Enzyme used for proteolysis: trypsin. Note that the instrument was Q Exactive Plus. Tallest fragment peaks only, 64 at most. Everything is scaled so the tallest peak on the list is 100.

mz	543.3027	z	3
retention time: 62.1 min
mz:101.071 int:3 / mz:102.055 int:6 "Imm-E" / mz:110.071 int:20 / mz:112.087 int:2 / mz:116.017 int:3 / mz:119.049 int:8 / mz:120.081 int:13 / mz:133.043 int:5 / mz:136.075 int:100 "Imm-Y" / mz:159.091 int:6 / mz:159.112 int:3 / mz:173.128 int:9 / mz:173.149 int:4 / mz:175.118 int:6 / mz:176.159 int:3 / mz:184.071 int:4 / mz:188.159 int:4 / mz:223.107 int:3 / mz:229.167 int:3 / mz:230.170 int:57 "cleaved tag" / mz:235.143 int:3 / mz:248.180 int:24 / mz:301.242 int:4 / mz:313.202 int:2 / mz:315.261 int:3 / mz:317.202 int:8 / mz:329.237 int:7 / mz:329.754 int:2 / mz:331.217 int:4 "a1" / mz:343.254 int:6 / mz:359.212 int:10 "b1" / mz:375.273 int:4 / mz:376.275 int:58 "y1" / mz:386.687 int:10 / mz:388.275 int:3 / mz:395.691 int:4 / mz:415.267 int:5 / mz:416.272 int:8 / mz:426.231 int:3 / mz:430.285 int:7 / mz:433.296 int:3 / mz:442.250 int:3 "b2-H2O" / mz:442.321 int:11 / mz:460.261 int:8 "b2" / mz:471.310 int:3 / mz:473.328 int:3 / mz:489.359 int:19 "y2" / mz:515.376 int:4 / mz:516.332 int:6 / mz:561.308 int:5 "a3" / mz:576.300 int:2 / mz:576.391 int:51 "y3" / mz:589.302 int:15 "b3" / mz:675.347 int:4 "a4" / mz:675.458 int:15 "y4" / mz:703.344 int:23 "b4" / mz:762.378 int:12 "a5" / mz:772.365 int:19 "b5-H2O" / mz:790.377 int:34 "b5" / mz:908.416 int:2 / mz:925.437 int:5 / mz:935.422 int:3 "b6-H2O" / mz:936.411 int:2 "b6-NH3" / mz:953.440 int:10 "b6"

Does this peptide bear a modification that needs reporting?
Yes, the peptide carries a TMT 6/10/11-plex tag on the N-terminus and a TMT 6/10/11-plex tag on K10.

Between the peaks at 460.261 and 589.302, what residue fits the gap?
Difference 129.041, in line with glutamate (E) (residue mass 129.043).

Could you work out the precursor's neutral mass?
1626.886 Da. Working: subtract the proton mass 1.00728 from the m/z, then multiply by 3.

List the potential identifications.
[+229.1629]-ETENSYVSLK[+229.1629]
Conf.: 0.99
Lower-ranked matches: none close

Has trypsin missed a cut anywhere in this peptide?
Zero.

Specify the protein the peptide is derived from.
Pentraxin family member (CRP, C4T8B4), residues 33 to 42.

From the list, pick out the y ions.
y1, y2, y3 and y4.